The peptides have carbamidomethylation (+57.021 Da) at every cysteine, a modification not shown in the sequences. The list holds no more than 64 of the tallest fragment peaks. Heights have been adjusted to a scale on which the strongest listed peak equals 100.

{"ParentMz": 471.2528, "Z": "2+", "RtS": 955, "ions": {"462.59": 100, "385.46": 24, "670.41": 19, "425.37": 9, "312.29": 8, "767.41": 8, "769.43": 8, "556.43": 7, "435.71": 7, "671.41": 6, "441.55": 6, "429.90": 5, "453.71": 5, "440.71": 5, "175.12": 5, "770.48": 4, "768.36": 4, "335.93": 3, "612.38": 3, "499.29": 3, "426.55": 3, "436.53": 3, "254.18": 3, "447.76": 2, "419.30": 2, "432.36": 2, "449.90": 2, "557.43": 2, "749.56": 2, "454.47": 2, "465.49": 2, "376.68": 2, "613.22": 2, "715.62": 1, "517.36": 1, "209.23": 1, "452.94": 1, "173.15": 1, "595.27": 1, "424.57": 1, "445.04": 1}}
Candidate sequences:
1. ATVNMLHR: 99%
Chemical formula: C39H68N14O11S | Explained intensity: 80% | Residues whose order the peaks leave open: A1-T2
Assigned peaks: 175.12 [y(1)+ +R], 312.29 [y(2)+ +H], 425.37 [y(3)+ +L], 556.43 [y(4)+ +M], 670.41 [y(5)+ +N], 335.93 [y(5)++], 769.43 [y(6)+ +V], 385.46 [y(6)++], 767.41 [b(7)+], 254.18 [b(3)-H2O+], 499.29 [b(5)-H2O+], 612.38 [b(6)-H2O+], 749.56 [b(7)-H2O+], 462.59 [prec-H2O++], 426.55 [y(3)+ 13C], 557.43 [y(4)+ 13C], 671.41 [y(5)+ 13C], 768.36 [b(7)+ 13C], 770.48 [y(6)+ 13C]

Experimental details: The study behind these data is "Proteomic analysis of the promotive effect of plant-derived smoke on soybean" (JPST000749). The enzyme used for digestion was trypsin. Spectra from LTQ Orbitrap. Expect fragment mass errors of up to 0.5 m/z.